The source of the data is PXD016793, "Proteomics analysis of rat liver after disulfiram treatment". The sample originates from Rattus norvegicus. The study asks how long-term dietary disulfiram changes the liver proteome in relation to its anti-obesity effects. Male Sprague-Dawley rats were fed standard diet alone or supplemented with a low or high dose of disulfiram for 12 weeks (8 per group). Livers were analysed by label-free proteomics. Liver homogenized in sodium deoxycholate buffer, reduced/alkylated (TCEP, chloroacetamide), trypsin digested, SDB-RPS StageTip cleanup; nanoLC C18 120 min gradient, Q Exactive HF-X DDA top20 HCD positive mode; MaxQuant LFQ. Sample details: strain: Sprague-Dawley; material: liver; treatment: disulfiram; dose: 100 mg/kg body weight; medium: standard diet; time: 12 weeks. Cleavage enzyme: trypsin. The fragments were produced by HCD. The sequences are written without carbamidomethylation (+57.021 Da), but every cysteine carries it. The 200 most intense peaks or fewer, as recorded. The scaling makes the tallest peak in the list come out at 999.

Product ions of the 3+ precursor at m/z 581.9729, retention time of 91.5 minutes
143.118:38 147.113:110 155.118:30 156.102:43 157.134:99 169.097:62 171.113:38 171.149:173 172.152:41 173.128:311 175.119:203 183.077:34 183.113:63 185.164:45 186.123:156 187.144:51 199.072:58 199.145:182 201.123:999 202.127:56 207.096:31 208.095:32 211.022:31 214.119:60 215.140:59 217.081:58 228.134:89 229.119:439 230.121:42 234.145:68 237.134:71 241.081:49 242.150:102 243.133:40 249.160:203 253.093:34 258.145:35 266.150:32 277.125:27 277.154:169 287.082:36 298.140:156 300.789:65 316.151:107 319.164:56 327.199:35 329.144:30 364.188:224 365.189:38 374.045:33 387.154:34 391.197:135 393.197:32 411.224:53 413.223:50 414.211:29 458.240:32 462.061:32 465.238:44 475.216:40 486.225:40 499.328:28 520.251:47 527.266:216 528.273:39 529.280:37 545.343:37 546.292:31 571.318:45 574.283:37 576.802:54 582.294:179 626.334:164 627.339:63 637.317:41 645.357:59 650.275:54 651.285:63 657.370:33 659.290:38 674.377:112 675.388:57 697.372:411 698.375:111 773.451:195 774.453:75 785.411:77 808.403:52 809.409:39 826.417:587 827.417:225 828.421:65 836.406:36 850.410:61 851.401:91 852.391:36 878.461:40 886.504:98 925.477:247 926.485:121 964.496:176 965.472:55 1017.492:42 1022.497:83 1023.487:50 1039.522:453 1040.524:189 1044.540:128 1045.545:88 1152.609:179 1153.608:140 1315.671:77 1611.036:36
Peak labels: 175.119 = y1 | 413.223 = y3 | 527.266 = y4 | 626.334 = y5 | 697.372 = y6 | 826.417 = y7 | 925.477 = y8 | 1039.522 = y9 | 1152.609 = y10 | 576.802 = y10²⁺ | 1315.671 = y11 | 229.119 = b2 | 316.151 = b3 | 808.403 = y7-H2O | 1022.497 = y9-NH3 | 298.140 = b3-H2O | 411.224 = b4-H2O | 574.283 = b5-H2O | 201.123 = a2 | 143.118 = internal AV-CO | 171.113 = internal AV | 186.123 = internal NV-CO | 199.072 = internal ES-H2O | 214.119 = internal NV | 217.081 = internal ES | 228.134 = internal LN | 249.160 = internal IY-CO | 277.154 = internal IY | 327.199 = internal LNV | 364.188 = internal SIY | 391.197 = internal YLN | 202.127 = a2 isotope | 230.121 = b2 isotope | 365.189 = internal SIY isotope | 528.273 = y4 isotope | 627.339 = y5 isotope | 698.375 = y6 isotope | 809.409 = y7-H2O isotope | 827.417 = y7 isotope | 828.421 = y7 2nd isotope | 926.485 = y8 isotope | 1040.524 = y9 isotope | 1153.608 = y10 isotope
Top candidate: VESIYLNVEAVNTHR
Confidence in the match: almost certain
Close rivals: n/a
Molecular formula: C76H122N22O25
Intensity explained: 61%
Backbone bonds with an ion: 12 of 14
Measured neutral mass: 1742.897 Da
Order taken from the database: V1-E2, T13-H14